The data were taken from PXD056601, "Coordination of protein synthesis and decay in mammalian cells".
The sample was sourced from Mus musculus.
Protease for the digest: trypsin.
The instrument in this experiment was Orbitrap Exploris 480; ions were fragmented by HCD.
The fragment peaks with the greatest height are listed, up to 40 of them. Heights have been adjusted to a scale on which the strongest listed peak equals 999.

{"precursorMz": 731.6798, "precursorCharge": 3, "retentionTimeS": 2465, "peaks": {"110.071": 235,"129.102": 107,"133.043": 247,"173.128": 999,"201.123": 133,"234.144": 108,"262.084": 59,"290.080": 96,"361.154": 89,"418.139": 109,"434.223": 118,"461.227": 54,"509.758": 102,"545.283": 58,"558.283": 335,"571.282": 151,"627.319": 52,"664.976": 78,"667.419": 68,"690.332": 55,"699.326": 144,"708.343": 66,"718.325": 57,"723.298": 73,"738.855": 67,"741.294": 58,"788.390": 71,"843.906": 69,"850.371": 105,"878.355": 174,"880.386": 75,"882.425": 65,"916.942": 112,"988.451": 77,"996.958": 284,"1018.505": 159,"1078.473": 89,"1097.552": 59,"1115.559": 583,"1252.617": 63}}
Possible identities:
1. SIC(+57.02)EQVSHHPPAAAHHAESK, confident, 99%
Modified residues: carbamidomethylation on C3
Chemical formula: C92H141N31O30S
Calculated mass: 2192.0181 Da
Mass error: -0.3 ppm
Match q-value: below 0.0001
Protein match: Oxysterol-binding protein 1 (Osbp, Q3B7Z2)
Location: 513-532
Protein's organism: Mus musculus
Neutral mass: 2192.018 Da
Fragment annotation: 110.071 imm H | 129.102 y1-H2O | 133.043 imm C(cam) | 173.128 a2 | 201.123 b2 | 234.144 y2 | 262.084 int(C(+57.02)E-CO) | 290.080 int(C(+57.02)E) | 361.154 b3 | 418.139 int(C(+57.02)EQ) | 434.223 y4 | 461.227 y9++ | 509.758 y10++ | 545.283 int(PPAAAH) | 558.283 y11++ | 571.282 y5 | 664.976 y18+++ | 690.332 y6-H2O | 708.343 y6 | 738.855 y14++ | 788.390 y15++ | 843.906 y16-NH3++ | 916.942 y17++ | 988.451 y18-NH3++ | 996.958 y18++ | 1018.505 y10 | 1078.473 b9 | 1097.552 y11-H2O | 1115.559 y11 | 1252.617 y12